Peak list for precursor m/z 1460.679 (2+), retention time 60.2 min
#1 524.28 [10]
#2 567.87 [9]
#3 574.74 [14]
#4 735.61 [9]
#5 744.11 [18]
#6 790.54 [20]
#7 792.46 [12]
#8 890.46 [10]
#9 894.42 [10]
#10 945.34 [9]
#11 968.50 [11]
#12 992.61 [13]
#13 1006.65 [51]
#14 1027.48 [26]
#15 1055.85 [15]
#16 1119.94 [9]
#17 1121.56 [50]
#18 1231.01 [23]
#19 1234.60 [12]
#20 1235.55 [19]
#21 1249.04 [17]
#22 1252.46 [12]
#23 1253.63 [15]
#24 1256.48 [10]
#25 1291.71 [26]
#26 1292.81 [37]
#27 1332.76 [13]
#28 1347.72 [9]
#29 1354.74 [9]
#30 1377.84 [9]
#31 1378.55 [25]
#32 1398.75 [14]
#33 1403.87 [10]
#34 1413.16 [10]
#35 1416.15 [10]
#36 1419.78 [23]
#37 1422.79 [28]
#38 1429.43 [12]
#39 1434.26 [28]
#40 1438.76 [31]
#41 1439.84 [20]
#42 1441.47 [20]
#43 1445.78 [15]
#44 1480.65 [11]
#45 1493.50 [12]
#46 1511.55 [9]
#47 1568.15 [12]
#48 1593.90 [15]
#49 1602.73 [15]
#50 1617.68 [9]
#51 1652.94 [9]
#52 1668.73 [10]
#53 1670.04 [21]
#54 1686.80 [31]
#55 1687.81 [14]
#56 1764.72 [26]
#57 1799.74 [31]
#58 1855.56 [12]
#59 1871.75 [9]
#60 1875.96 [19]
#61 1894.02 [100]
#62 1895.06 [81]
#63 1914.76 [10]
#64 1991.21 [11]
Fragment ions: [(792.46, "y8"), (1006.65, "y10 +TL"), (1121.56, "y11 +D"), (1291.71, "y13 +GL"), (1438.76, "y14 +F"), (1894.02, "y18"), (1027.48, "b9"), (1252.46, "b11 +PQ"), (1686.80, "b15"), (1799.74, "b16 +L"), (1914.76, "b17 +D"), (1875.96, "y18-H2O"), (894.42, "b8-H2O"), (1235.55, "b11-NH3"), (1234.60, "b11-H2O or y12"), (1668.73, "b15-H2O or y16"), (1439.84, "y14 M+1"), (1687.81, "b15 M+1"), (1895.06, "y18 M+1")]
Top candidate: FATVQYSDDPQTEFGLDTLGSGSDTIR
Match probability: 90%
Mods: none | Elemental formula: C126H190N32O48 | Theoretical neutral mass: 2919.3410 Da | Explained intensity: 46% | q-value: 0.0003 | Residues the ladder does not order: F1-D9, P10-Q11, T12-E13, T18-L19, G20-R27

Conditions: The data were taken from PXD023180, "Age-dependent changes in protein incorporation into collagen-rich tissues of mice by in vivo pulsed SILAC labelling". Sample source (organism): Mus musculus. Conditions of this sample: treatment: pulsed SILAC heavy lysine diet. The digesting enzyme was trypsin. Fragmentation used: CID. Low-resolution MS/MS; allow 0.5 m/z on fragment masses.